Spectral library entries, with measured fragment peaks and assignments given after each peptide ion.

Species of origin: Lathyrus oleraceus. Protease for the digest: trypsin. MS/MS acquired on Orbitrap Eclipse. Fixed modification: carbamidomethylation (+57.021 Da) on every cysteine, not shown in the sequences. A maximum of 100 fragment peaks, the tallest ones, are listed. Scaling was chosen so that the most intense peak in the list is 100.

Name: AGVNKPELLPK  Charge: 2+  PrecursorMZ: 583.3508
picco 84.080 int. 10 (immonium K-NH3);
picco 86.096 int. 9 (immonium L/I);
picco 101.071 int. 2 (a2);
picco 102.055 int. 2 (immonium E);
picco 120.081 int. 4;
picco 122.081 int. 6;
picco 129.066 int. 5 (b2);
picco 129.102 int. 33 (y1-H2O);
picco 130.086 int. 9 (y1-NH3);
picco 136.076 int. 2;
picco 141.066 int. 3;
picco 143.118 int. 2;
picco 147.113 int. 17 (y1);
picco 155.081 int. 2;
picco 166.086 int. 2;
picco 169.060 int. 3;
picco 173.128 int. 4;
picco 175.119 int. 4;
picco 183.113 int. 5;
picco 185.165 int. 5;
picco 186.087 int. 6;
picco 197.129 int. 2;
picco 198.123 int. 2;
picco 200.103 int. 2;
picco 200.139 int. 2 (a3);
picco 201.087 int. 2;
picco 201.123 int. 4;
picco 209.092 int. 4 (internal-PE-H2O);
picco 211.144 int. 3 (internal-LP);
picco 213.160 int. 4;
picco 214.119 int. 4 (internal-VN);
picco 218.150 int. 2;
picco 226.119 int. 11;
picco 226.155 int. 19 (y2-H2O);
picco 227.103 int. 5 (internal-PE);
picco 227.140 int. 2 (y2-NH3);
picco 228.135 int. 6 (b3);
picco 243.145 int. 14 (internal-NK);
picco 244.166 int. 100 (y2);
picco 262.151 int. 3;
picco 271.140 int. 2 (internal-GVN);
picco 297.157 int. 3;
picco 314.183 int. 2 (a4);
picco 325.189 int. 2;
picco 329.146 int. 3;
picco 340.187 int. 16 (internal-PEL);
picco 342.177 int. 8 (b4);
picco 345.178 int. 2;
picco 357.250 int. 8 (y3);
picco 359.197 int. 2;
picco 383.193 int. 2;
picco 391.233 int. 2;
picco 400.222 int. 2;
picco 412.765 int. 3 (y7^2);
picco 425.277 int. 5;
picco 428.216 int. 3;
picco 448.214 int. 2;
picco 452.267 int. 2 (b5-H2O);
picco 453.269 int. 18 (internal-PELL);
picco 461.276 int. 2 (y8-NH3^2);
picco 469.789 int. 9 (y8^2);
picco 470.271 int. 6 (b5);
picco 470.336 int. 5 (y4);
picco 477.207 int. 2;
picco 519.322 int. 4 (y9^2);
picco 538.336 int. 2;
picco 547.835 int. 10 (y10^2);
picco 563.244 int. 2;
picco 565.275 int. 3;
picco 574.839 int. 6 (prec-NH3^2);
picco 581.367 int. 12 (y5-H2O);
picco 591.328 int. 2;
picco 592.320 int. 2;
picco 628.345 int. 2;
picco 632.331 int. 2;
picco 678.381 int. 3;
picco 695.410 int. 14;
picco 696.430 int. 51 (y6);
picco 706.302 int. 3;
picco 707.307 int. 4;
picco 781.460 int. 3 (a8);
picco 789.342 int. 2;
picco 790.341 int. 2;
picco 792.428 int. 4 (b8-NH3);
picco 794.478 int. 2;
picco 809.454 int. 21 (b8);
picco 824.526 int. 9 (y7);
picco 851.496 int. 3;
picco 853.352 int. 2;
picco 854.341 int. 5;
picco 877.516 int. 3;
picco 889.412 int. 3;
picco 894.541 int. 6 (a9);
picco 904.532 int. 2 (b9-H2O);
picco 905.512 int. 7 (b9-NH3);
picco 921.540 int. 2 (y8-NH3);
picco 922.538 int. 43 (b9);
picco 938.570 int. 15 (y8);
picco 953.414 int. 3;
picco 1037.623 int. 2
How sure: firm